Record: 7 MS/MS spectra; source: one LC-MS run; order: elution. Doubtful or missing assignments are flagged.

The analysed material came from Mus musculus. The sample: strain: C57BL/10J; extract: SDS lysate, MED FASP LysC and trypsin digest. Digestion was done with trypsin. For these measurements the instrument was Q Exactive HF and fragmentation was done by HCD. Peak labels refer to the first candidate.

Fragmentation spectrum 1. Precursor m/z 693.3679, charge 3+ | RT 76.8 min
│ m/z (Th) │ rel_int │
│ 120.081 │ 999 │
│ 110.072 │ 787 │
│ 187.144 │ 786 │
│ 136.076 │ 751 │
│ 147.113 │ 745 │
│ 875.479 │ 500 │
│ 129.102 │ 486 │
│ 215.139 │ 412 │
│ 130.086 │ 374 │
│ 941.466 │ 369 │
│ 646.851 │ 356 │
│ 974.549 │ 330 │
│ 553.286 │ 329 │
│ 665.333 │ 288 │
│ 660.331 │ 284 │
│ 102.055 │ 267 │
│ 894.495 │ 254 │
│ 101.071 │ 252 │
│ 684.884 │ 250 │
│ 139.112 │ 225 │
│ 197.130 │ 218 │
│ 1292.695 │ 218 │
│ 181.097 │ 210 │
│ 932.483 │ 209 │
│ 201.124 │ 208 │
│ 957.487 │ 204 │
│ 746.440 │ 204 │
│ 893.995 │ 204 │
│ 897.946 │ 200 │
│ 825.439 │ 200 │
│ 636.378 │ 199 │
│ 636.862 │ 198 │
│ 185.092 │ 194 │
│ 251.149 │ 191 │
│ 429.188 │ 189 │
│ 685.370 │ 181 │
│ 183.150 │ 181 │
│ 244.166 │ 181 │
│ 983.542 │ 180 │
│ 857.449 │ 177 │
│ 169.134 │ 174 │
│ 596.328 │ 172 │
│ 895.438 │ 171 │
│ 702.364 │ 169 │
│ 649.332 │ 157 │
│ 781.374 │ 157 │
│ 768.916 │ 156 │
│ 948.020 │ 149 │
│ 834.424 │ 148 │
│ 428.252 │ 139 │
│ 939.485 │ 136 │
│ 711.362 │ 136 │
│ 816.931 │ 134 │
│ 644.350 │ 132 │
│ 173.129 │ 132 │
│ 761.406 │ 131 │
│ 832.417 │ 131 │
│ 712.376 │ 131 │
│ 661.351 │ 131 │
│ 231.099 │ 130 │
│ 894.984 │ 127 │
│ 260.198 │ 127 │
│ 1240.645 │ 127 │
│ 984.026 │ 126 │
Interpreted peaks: 147.113 [y1], 260.198 [y2], 187.144 [y3²⁺], 746.440 [y6], 875.479 [y7], 974.549 [y8], 712.376 [y12²⁺], 768.916 [y13²⁺], 893.995 [y15²⁺], 596.328 [y15³⁺], 429.188 [b3], 957.487 [b8], 129.102 [y1-H2O], 130.086 [y1-NH3], 816.931 [y14-NH3²⁺], 939.485 [b8-H2O], 197.130 [int(IT-H2O)], 215.139 [int(IT)], 251.149 [int(HL)], 101.071 [Q immonium], 102.055 [E immonium], 110.072 [H immonium], 120.081 [F immonium], 136.076 [Y immonium], 894.495 [y15²⁺ M+1]
Top candidate: YQHLITNSFVECNRLLK
P(correct): 99%
Backbone bonds with an ion: 11 of 16
Protein match: E3 ubiquitin-protein ligase ARIH1 (Arih1, Q9Z1K5)

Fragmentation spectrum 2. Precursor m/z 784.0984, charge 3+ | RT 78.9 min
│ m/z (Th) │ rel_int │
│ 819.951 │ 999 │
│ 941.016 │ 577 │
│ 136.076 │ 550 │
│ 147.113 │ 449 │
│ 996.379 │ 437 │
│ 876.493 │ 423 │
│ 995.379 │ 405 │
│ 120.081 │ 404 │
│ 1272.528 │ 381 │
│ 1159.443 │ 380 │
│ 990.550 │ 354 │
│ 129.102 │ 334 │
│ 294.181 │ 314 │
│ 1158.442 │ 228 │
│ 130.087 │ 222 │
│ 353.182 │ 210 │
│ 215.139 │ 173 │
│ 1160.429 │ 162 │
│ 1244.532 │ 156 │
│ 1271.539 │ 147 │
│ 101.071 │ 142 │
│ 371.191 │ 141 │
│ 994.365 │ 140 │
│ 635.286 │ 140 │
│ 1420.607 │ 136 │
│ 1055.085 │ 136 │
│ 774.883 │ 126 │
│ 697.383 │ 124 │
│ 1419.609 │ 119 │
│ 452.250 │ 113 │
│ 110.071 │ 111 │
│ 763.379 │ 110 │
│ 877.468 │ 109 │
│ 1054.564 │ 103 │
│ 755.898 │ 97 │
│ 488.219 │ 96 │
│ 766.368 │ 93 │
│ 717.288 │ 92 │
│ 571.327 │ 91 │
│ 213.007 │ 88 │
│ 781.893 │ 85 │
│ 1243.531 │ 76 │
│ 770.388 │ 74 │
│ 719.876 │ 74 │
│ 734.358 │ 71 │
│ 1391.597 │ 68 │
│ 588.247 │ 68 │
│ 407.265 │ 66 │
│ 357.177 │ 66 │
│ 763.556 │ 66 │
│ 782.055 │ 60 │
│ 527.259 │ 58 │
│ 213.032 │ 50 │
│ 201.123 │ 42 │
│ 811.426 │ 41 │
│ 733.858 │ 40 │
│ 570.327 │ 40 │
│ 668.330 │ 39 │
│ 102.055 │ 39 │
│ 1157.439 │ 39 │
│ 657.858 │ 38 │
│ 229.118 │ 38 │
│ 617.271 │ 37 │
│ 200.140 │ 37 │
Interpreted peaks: 147.113 [y1], 657.858 [y12²⁺], 819.951 [y15²⁺], 876.493 [y16²⁺], 941.016 [y17²⁺], 990.550 [y18²⁺], 371.191 [b3], 129.102 [y1-H2O], 130.087 [y1-NH3], 353.182 [b3-H2O], 452.250 [b4-H2O], 102.055 [a1], 215.139 [a2], 357.177 [int(QVE)], 101.071 [Q immonium]
Top candidate: EIQVELPNLSATEAREIPRGK
P(correct): 90%
Backbone bonds with an ion: 6 of 20
Protein match: Ethanolamine-phosphate phospho-lyase (Etnppl, Q8BWU8)

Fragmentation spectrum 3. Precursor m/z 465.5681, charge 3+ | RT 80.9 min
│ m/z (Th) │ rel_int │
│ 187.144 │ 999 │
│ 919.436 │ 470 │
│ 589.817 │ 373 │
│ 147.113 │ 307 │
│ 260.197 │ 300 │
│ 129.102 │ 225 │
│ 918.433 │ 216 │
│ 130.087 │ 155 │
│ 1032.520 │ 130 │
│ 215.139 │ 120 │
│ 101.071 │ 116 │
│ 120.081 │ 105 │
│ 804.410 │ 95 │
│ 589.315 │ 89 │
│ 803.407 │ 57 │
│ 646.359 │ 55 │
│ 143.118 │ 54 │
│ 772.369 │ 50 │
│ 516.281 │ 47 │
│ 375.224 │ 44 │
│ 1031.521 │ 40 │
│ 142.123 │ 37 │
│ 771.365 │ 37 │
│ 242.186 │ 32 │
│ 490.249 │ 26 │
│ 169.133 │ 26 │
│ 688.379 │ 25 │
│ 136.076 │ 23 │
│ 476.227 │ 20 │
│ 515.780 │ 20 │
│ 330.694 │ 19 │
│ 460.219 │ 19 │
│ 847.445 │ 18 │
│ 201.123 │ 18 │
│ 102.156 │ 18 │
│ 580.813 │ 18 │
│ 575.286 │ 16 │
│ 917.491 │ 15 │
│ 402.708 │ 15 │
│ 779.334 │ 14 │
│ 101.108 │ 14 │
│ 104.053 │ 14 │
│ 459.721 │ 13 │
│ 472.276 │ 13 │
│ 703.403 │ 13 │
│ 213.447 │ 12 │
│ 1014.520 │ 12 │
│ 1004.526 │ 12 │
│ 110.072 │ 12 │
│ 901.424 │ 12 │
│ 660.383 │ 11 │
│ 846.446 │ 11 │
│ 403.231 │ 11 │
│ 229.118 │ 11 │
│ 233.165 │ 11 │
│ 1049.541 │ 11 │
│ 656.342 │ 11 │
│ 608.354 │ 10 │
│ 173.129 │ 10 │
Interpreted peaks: 147.113 [y1], 260.197 [y2], 375.224 [y3], 472.276 [y4], 575.286 [y5], 215.139 [b2], 129.102 [y1-H2O], 130.087 [y1-NH3], 242.186 [y2-H2O], 187.144 [a2], 201.123 [int(DL-CO)], 229.118 [int(DL)], 101.108 [K immonium], 136.076 [Y immonium]
Top candidate: TIEEYAICPDLK
P(correct): 99%
Backbone bonds with an ion: 6 of 11
Protein match: Phosphoglucomutase-1 (Pgm1, Q9D0F9)

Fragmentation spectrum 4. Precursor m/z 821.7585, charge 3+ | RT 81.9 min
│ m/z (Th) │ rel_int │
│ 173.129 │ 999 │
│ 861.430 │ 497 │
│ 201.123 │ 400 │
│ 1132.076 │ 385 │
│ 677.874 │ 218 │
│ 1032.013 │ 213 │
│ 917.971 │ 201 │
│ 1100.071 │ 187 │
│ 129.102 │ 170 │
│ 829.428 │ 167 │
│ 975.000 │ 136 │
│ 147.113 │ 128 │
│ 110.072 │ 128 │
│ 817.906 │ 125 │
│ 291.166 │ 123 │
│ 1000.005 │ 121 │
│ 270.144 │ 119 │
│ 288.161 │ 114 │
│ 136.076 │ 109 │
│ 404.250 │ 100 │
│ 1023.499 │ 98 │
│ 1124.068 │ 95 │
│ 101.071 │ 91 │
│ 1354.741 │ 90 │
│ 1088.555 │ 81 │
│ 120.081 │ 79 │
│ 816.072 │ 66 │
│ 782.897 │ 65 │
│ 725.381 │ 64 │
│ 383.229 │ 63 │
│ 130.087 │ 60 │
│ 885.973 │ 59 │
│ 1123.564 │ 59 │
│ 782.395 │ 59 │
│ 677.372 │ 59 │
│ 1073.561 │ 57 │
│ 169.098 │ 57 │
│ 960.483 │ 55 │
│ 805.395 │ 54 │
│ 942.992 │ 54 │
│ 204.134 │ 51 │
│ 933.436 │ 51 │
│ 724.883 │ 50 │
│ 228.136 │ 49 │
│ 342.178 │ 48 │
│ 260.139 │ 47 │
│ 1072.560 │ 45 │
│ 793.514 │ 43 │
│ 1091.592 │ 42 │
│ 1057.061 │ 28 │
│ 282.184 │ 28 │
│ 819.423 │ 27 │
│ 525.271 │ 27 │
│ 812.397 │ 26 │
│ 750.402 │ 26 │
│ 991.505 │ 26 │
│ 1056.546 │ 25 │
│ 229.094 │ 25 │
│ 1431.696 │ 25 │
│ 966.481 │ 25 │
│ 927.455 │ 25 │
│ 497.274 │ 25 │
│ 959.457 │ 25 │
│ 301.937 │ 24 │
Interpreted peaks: 147.113 [y1], 204.134 [y2], 291.166 [y3], 404.250 [y4], 724.883 [y13²⁺], 782.395 [y14²⁺], 817.906 [y15²⁺], 861.430 [y16²⁺], 917.971 [y17²⁺], 975.000 [y18²⁺], 1032.013 [y19²⁺], 1088.555 [y20²⁺], 1132.076 [y21²⁺], 201.123 [b2], 129.102 [y1-H2O], 130.087 [y1-NH3], 829.428 [y16-CH4SO²⁺], 885.973 [y17-CH4SO²⁺], 942.992 [y18-CH4SO²⁺], 966.481 [y18-NH3²⁺], 1023.499 [y19-NH3²⁺], 1100.071 [y21-CH4SO²⁺], 1123.564 [y21-NH3²⁺], 270.144 [b3-H2O], 383.229 [b4-H2O], 497.274 [b5-H2O], 725.381 [b7-NH3], 173.129 [a2], 816.072 [precursor-NH3³⁺], 228.136 [int(LN)], 229.094 [int(NN)], 342.178 [int(LNN)], 101.071 [Q immonium], 782.897 [y14²⁺ M+1], 1124.068 [y21-NH3²⁺ M+1]
Top candidate: TVSLNNLSADEVTRAM(ox)QNVLSGK
P(correct): 99%
Backbone bonds with an ion: 13 of 22
Protein match: NADH dehydrogenase [ubiquinone] 1 alpha subcomplex subunit 2 (Ndufa2, Q9CQ75)

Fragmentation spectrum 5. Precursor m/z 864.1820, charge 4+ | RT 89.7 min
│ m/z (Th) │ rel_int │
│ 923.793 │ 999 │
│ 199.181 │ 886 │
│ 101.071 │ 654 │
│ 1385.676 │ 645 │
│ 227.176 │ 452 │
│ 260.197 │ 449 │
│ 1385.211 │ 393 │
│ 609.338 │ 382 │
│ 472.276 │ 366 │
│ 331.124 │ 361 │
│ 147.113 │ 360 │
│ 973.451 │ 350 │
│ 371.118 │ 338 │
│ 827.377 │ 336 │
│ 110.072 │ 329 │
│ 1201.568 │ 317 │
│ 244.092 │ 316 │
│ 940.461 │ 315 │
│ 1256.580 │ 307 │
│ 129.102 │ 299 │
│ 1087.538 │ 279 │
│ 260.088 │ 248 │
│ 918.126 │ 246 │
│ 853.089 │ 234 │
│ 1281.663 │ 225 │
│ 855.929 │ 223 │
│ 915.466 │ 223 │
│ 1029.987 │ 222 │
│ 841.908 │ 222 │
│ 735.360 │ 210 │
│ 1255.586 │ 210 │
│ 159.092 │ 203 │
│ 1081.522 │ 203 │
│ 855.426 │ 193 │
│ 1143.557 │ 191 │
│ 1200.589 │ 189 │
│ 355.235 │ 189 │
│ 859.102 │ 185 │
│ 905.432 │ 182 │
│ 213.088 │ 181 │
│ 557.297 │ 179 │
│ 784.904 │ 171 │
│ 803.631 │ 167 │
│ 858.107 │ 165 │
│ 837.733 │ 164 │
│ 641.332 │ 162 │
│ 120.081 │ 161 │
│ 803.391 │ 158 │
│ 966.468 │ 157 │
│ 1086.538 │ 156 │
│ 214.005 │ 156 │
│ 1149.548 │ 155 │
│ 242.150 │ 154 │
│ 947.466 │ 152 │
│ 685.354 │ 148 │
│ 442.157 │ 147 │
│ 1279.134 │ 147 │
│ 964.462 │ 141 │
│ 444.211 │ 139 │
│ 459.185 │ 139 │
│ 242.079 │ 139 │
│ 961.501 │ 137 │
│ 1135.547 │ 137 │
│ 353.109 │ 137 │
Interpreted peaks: 147.113 [y1], 260.197 [y2], 472.276 [y4], 609.338 [y5], 827.377 [y7], 940.461 [y8], 1087.538 [y9], 1201.568 [y10], 973.451 [y17²⁺], 1029.987 [y18²⁺], 1086.538 [y19²⁺], 1143.557 [y20²⁺], 1279.134 [y23²⁺], 853.089 [y23³⁺], 923.793 [y25³⁺], 947.466 [y26³⁺], 966.468 [y27³⁺], 227.176 [b2], 355.235 [b3], 557.297 [b5], 685.354 [b7], 129.102 [y1-H2O], 803.391 [y14-H2O²⁺], 964.462 [y17-H2O²⁺], 199.181 [a2], 213.088 [int(PD)], 242.079 [int(DSG-H2O)], 242.150 [int(LQ)], 244.092 [int(QD)], 260.088 [int(DSG)], 331.124 [int(QDS)], 444.211 [int(LQDS)], 101.071 [Q immonium], 110.072 [H immonium], 120.081 [F immonium]
Top candidate: LLQDSGAPDGTLNIIHGQHDAVNFICDHPDIK
P(correct): 99%
Backbone bonds with an ion: 18 of 31
Protein match: Methylmalonate-semialdehyde/malonate-semialdehyde dehydrogenase [acylating], mitochondrial (Aldh6a1, Q9EQ20)

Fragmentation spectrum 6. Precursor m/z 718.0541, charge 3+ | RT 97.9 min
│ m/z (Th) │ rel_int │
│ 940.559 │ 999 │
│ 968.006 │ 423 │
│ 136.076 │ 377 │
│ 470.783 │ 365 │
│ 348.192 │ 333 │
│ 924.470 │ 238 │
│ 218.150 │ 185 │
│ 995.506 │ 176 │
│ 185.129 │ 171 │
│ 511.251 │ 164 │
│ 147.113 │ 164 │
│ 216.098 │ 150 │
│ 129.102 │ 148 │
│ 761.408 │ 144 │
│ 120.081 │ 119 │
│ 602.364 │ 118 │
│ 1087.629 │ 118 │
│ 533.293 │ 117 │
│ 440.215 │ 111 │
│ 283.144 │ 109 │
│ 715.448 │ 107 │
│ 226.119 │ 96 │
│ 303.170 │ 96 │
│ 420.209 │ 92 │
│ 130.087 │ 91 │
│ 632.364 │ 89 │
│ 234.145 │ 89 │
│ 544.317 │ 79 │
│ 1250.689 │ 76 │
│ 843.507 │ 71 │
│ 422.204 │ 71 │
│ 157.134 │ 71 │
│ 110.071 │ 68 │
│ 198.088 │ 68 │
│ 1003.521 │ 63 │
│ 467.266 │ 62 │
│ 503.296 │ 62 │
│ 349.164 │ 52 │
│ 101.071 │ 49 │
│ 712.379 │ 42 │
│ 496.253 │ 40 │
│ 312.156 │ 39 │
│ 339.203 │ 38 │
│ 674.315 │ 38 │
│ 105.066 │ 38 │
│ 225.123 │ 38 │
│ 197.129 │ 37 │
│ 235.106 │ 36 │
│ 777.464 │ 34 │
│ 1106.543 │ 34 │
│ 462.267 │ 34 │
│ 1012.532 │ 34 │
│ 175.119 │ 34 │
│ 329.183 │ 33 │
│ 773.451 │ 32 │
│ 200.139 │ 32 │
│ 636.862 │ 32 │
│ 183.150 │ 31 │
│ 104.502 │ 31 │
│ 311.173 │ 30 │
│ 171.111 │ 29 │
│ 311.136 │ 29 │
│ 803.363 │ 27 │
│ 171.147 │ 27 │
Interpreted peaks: 147.113 [y1], 218.150 [y2], 636.862 [b10²⁺], 777.464 [b13²⁺], 968.006 [b16²⁺], 1003.521 [b17²⁺], 129.102 [y1-H2O], 130.087 [y1-NH3], 200.139 [y2-H2O], 712.379 [precursor-NH3³⁺], 348.192 [int(LAY)], 120.081 [F immonium], 136.076 [Y immonium]
Top candidate: FERLIVNLMRPLAYCDAK
P(correct): 60%

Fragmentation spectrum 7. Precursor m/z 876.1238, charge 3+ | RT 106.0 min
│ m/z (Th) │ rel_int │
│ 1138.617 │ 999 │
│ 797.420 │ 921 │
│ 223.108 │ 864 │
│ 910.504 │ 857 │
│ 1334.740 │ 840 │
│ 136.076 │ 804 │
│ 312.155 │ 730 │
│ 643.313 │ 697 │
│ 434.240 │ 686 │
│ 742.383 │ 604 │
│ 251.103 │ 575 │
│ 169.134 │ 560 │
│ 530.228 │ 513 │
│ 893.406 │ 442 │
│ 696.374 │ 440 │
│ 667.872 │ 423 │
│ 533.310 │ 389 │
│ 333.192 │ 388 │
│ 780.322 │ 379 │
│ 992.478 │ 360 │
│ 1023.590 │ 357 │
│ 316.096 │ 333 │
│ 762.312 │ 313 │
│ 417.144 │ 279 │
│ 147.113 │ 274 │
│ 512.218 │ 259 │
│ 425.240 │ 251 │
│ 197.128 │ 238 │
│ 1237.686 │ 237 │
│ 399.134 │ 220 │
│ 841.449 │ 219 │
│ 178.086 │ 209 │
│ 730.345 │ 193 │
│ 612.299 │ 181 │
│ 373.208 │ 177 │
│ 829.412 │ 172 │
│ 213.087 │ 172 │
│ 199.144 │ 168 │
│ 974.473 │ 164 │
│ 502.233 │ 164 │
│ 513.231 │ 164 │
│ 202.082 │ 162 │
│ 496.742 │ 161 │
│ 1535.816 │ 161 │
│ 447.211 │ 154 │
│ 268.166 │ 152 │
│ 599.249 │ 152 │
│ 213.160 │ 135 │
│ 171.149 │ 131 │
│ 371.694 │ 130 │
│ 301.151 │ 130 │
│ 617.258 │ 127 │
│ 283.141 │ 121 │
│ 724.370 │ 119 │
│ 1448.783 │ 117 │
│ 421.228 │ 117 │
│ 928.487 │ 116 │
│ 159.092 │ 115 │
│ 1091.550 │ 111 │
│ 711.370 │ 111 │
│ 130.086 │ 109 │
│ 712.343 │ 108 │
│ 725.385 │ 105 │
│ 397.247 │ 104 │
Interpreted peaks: 147.113 [y1], 333.192 [y2], 434.240 [y3], 533.310 [y4], 696.374 [y5], 797.420 [y6], 910.504 [y7], 1023.590 [y8], 1138.617 [y9], 1237.686 [y10], 1334.740 [y11], 667.872 [y11²⁺], 1448.783 [y12], 1535.816 [y13], 251.103 [b2], 780.322 [b7], 893.406 [b8], 992.478 [b9], 1091.550 [b10], 130.086 [y1-NH3], 762.312 [b7-H2O], 974.473 [b9-H2O], 223.108 [a2], 169.134 [int(PV-CO)], 171.149 [int(VV-CO)], 197.128 [int(PV)], 199.144 [int(VV)], 202.082 [int(SN)], 213.087 [int(PD)], 213.160 [int(IV)], 283.141 [int(VSN-H2O)], 301.151 [int(VSN)], 312.155 [int(PVD)], 316.096 [int(PDC)], 417.144 [int(PDCT)], 425.240 [int(PVDI)], 530.228 [int(PDCTI)], 643.313 [int(PDCTII)], 136.076 [Y immonium], 159.092 [W immonium]
Top candidate: YSPDCTIIVVSNPVDILTYVTWK
P(correct): 99%
Backbone bonds with an ion: 17 of 22
Protein match: L-lactate dehydrogenase B chain (Ldhb, P16125)